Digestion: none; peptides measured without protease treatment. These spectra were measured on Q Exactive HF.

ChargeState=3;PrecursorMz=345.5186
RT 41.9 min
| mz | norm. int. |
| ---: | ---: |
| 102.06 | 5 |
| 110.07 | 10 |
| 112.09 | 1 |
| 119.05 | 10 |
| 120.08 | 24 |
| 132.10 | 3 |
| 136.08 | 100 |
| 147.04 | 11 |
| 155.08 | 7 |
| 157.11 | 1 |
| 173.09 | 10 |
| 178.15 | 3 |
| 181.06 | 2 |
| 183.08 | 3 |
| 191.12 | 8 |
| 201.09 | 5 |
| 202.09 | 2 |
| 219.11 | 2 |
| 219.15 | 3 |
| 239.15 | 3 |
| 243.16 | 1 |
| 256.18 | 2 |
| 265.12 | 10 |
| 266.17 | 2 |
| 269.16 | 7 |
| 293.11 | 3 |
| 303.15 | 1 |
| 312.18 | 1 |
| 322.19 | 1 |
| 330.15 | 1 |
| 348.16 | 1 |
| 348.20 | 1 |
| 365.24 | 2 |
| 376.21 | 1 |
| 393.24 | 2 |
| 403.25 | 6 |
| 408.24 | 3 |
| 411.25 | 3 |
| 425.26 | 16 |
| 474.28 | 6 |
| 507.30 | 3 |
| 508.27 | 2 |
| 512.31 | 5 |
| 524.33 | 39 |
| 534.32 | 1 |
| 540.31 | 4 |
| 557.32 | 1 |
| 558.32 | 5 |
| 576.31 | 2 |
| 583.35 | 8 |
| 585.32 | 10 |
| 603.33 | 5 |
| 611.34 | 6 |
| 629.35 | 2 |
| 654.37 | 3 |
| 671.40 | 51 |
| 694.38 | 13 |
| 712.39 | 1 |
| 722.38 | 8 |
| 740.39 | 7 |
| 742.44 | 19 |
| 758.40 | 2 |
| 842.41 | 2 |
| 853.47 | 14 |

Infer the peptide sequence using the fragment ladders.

The precursor sits at m/z 345.5186 with charge 3+, so the neutral mass is 1033.534 Da.

Take water plus a proton (19.018) as the start and read the y series from the C-terminus:
y1 132.10: +113.08 = L/I
y2 269.16: +137.06 = H
y3 425.26: +156.10 = R
y4 524.33: +99.07 = V
y5 671.40: +147.07 = F
y6 742.44: +71.04 = A
Step from the last y ion to MH+: 292.10 = maybe E + Y; order not shown

That gives (292.10 Da)AFVRHL; these steps do not settle the rest. Leu and Ile weigh the same, so both are written L.

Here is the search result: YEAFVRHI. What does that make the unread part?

292.10 = YE (calculated 292.106)
Total: 1033.535 Da calculated, 1033.534 Da from the precursor.

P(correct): 0.99
Interpreted peaks:
immonium Y	136.08
y5	671.40
y4	524.33
immonium F	120.08
y6	742.44
y3	425.26
y7-H2O	853.47
immonium H	110.07
EA-CO internal	173.09
a2	265.12
AF-CO internal	191.12
y2	269.16
FVR internal	403.25
AFVR internal	474.28
immonium E	102.06
EA internal	201.09
FVRH internal	540.31
y1	132.10
EA-H2O internal	183.08
y3-NH3	408.24
y5-NH3	654.37
y4-NH3	507.30
b2	293.11
VR internal	256.18
VRH internal	393.24
AF internal	219.11
EAF-H2O internal	330.15
EAF internal	348.16
immonium R-NH3	112.09